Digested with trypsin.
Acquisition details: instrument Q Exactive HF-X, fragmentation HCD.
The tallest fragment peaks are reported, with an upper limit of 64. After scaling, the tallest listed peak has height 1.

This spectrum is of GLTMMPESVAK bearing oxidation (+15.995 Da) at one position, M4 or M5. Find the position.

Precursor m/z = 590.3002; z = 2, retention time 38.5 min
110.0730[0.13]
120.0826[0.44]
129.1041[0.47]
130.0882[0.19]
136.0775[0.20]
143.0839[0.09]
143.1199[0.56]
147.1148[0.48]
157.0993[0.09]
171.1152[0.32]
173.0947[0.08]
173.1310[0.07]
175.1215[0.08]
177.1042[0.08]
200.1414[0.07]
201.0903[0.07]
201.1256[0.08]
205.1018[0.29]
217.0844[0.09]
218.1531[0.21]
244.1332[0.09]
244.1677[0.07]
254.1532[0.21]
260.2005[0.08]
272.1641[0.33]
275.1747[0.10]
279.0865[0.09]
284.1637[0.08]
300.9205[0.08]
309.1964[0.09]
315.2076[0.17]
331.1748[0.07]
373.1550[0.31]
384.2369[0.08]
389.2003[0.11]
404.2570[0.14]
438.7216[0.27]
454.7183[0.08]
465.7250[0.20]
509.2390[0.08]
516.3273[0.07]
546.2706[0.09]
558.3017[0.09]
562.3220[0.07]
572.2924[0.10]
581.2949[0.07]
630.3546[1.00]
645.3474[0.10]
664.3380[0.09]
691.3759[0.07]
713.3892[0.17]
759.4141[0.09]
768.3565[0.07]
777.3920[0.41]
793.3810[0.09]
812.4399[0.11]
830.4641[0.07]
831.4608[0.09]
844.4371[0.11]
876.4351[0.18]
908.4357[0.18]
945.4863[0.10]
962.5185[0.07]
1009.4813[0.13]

The assignment to M5 agrees with y7^2+ at 389.2003 and y7 at 777.3920, while the assignment to M4 does not. It sits on M5: GLTMM(ox)PESVAK.

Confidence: secure, 99%
What each peak is:
  129.10 y1-H2O
  130.09 y1-NH3
  143.12 a2
  147.11 y1
  171.12 b2
  200.14 y2-H2O
  201.13 y2-NH3
  217.08 ES internal
  218.15 y2
  244.17 a3
  254.15 b3-H2O
  272.16 b3
  279.09 MM(ox) internal
  389.20 y7^2+
  404.26 y4
  454.72 y8^2+
  558.30 precursor-CH4SO^2+
  581.29 precursor-H2O^2+
  630.35 y6
  713.39 y7-CH4SO
  777.39 y7
  844.44 y8-CH4SO
  908.44 y8
  945.49 y9-CH4SO
  1009.48 y9